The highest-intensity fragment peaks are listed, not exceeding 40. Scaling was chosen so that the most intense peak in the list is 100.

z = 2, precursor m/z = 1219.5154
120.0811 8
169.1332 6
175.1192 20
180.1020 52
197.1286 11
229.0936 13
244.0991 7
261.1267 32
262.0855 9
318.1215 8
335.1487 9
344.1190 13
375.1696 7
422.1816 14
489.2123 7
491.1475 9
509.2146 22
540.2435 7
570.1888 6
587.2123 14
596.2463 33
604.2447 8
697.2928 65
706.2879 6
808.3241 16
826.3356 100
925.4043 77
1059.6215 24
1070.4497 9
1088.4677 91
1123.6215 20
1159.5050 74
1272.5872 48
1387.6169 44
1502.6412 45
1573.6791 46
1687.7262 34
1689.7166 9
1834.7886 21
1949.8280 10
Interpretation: LM[+15.9949]NNDFNADDLAYVETSSSC[+57.0215]R (firm, 99%)
Modified residues: oxidation on M2 and carbamidomethylation on C20; Formula: C99H152N28O40S2; Theoretical neutral mass: 2437.0162 Da; Precursor mass error: +0.0 ppm; Intensity explained: 87%; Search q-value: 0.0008; Source protein: Heat shock 70 kDa protein 14 (SFRICE019243.2, A0A2H1WS87); Protein's organism: Spodoptera frugiperda; Measured neutral mass: 2437.016 Da
Annotated peaks: 120.0811 [Imm-F], 175.1192 [y1+], 197.1286 [b2-CH4SO+], 229.0936 [int. NN], 261.1267 [b2+], 262.0855 [int. M[+15.9949]N], 318.1215 [y2-NH3+], 335.1487 [y2+], 344.1190 [int. NND], 375.1696 [b3+], 422.1816 [y3+], 489.2123 [b4+], 509.2146 [y4+], 540.2435 [b5-CH4SO+], 587.2123 [b5-NH3+], 596.2463 [y5+], 604.2447 [b5+], 697.2928 [y6+], 808.3241 [y7-H2O+], 826.3356 [y7+], 925.4043 [y8+], 1070.4497 [y9-H2O+], 1088.4677 [y9+], 1159.5050 [y10+], 1272.5872 [y11+], 1387.6169 [y12+], 1502.6412 [y13+], 1573.6791 [y14+], 1687.7262 [y15+], 1834.7886 [y16+], 1949.8280 [y17+]

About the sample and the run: Organisms in this study: Spodoptera frugiperda and Trichoplusia ni. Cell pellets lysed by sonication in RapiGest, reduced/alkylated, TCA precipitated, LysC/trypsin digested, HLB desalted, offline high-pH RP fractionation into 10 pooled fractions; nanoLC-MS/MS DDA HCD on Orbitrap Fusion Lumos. Sample conditions: strain: Sf21; material: cells; extract: tryptic peptides, high pH reversed-phase prefractionated; method: MaxQuant Andromeda peak list, HCD FTMS. Proteins were cut into peptides with trypsin. Multiply charged fragments may be listed at their singly charged m/z, since the data were charge-deconvoluted.